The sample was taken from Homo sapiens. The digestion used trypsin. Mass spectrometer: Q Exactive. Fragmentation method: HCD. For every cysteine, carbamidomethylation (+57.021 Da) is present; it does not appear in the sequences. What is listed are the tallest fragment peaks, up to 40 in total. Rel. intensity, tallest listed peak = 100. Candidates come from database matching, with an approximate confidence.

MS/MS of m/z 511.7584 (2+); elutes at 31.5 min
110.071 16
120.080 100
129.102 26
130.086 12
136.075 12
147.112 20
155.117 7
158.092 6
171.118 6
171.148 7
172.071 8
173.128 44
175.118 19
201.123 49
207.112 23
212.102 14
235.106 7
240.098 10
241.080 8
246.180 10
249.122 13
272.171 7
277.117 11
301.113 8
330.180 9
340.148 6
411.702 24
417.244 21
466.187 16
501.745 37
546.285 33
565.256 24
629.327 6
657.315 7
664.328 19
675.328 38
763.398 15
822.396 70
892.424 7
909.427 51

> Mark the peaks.
147.112 [y1 +K]; 246.180 [y2 +V]; 417.244 [y4 +GN]; 546.285 [y5 +E]; 675.328 [y6 +E]; 822.396 [y7 +F]; 411.702 [y7^2]; 909.427 [y8 +S]; 201.123 [b2 +LS]; 129.102 [y1-18]; 130.086 [y1-17]; 657.315 [y6-18]; 330.180 [b3-18]; 173.128 [a2]; 172.071 [internal-GN]; 207.112 [internal-SF-28]; 235.106 [internal-SF]; 249.122 [internal-FE-28]; 277.117 [internal-FE]; 301.113 [internal-EGN]; 120.080 [imm(F)]

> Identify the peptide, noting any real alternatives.
LSFEEGNVK (prob. 99%)